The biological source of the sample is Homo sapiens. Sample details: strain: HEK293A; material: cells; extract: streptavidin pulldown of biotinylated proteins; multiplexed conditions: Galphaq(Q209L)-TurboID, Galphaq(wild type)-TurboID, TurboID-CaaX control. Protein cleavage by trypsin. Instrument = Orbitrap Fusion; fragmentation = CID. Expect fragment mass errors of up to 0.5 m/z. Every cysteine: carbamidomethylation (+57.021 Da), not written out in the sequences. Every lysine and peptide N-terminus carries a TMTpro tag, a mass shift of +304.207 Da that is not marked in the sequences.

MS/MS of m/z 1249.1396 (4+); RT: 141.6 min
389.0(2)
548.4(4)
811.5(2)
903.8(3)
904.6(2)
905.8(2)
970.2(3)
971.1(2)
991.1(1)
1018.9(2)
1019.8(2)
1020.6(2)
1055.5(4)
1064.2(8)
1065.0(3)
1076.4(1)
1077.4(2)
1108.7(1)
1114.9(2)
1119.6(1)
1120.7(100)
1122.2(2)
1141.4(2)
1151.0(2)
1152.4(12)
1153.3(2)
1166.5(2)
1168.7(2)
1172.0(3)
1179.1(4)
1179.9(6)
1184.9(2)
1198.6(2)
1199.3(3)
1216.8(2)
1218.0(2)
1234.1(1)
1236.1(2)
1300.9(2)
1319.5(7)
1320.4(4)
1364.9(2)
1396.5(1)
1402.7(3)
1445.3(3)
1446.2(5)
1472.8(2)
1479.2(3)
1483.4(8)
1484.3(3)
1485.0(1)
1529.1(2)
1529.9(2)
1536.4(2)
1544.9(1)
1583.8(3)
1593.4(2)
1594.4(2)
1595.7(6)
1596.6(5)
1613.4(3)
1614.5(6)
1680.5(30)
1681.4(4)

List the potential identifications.
YITEPEMVFEEHEVNEDIQPMTAFESEKEIELPK
Conf.: very high, 98%

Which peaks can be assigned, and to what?
- y2, 548.4
- y5, 903.8
- y20(2+), 1479.2
- b16(2+), 1141.4
- b19(2+), 1319.5

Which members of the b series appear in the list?
b16 and b19.

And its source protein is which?
G-rich sequence factor 1 (GRSF1, Q12849), residues 349 to 382.